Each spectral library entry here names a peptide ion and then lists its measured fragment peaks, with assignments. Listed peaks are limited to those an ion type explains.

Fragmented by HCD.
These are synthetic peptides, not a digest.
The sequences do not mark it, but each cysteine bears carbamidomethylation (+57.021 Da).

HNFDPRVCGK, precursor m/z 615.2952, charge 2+
110.071 10 imm H
129.102 9 y1-H2O
147.112 4 y1
252.109 13 b2
310.175 12 y5^2
514.204 34 b4
542.245 3 b9^2
546.765 7 y9^2
606.290 51 precursor-H2O^2
606.785 100 precursor-NH3^2
716.387 50 y6
831.410 3 y7
978.486 7 y8
1092.519 8 y9
Conf.: 99%

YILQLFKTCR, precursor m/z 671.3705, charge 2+
136.076 32 imm Y
175.119 8 y1
214.154 3 LQ-CO internal
242.150 28 LQ internal
249.159 100 a2
277.154 72 b2
335.149 6 y2
355.234 13 ILQ internal
390.239 12 b3
412.725 6 y6^2
436.196 22 y3
467.749 13 y7-H2O^2
468.244 20 y7-NH3^2
476.755 15 y7^2
490.302 3 a4
501.273 2 b4-NH3
518.297 10 b4
533.297 63 y8^2
564.292 28 y4
589.840 12 y9^2
603.385 2 a5
631.383 3 b5
662.861 6 precursor-NH3^2
694.339 4 y5-NH3
711.360 75 y5
807.424 3 y6-NH3
824.444 75 y6
934.490 4 y7-H2O
935.478 11 y7-NH3
952.503 58 y7
1048.561 8 y8-NH3
1065.586 77 y8
Conf.: 99%

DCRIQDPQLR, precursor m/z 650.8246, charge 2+
112.087 2 imm R-NH3
158.092 2 y1-NH3
175.119 13 y1
226.118 7 PQ internal
248.069 1 a2
271.176 3 y2-NH3
276.065 5 b2
288.202 2 y2
317.139 2 CR internal
339.202 2 PQL internal
415.139 8 b3-NH3
432.166 4 b3
495.303 1 y4-H2O
496.292 7 y4-NH3
513.314 100 y4
528.223 1 b4-NH3
545.250 2 b4
558.280 2 CRIQ internal
584.800 1 y9-NH3^2
593.312 23 y9^2
628.344 2 y5
642.314 2 precursor-NH3^2
656.283 2 b5-NH3
673.309 32 b5
756.401 4 y6
771.309 2 b6-NH3
788.336 40 b6
869.485 4 y7
1013.446 3 b8
Conf.: 99%

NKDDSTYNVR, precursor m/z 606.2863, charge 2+
136.076 10 imm Y
175.119 42 y1
225.133 6 b2-H2O
226.118 40 b2-NH3
243.145 7 b2
341.145 9 b3-NH3
358.172 8 b3
371.203 6 y3-NH3
388.230 7 y3
549.262 9 y9^2
551.295 13 y4
652.336 15 y5
739.373 64 y6
854.399 68 y7
951.423 7 y8-H2O
969.427 100 y8
Conf.: 99%